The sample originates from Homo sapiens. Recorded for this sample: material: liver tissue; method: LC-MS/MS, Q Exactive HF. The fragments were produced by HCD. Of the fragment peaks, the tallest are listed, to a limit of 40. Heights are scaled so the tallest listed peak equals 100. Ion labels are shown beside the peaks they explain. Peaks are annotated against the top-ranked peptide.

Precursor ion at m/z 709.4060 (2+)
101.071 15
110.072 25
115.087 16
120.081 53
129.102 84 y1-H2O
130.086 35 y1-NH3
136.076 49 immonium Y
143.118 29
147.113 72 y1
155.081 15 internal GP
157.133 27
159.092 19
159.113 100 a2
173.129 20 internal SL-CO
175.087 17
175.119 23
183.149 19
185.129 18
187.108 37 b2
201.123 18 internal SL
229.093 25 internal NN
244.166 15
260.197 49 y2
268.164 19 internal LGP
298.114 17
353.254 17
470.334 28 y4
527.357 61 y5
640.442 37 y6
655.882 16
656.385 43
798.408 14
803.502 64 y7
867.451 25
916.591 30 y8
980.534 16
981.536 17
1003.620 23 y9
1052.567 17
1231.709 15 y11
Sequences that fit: {"SVNNSLYLGPILK": "99%"}
Mods: none
Chemical formula: C65H108N16O19
Monoisotopic mass: 1416.7977 Da
Explained intensity: 63%
Bonds covered: 9 of 12
Source protein: Short-chain specific acyl-CoA dehydrogenase, mitochondrial (ACADS, P16219)
Position in protein: 117-129
Species: Homo sapiens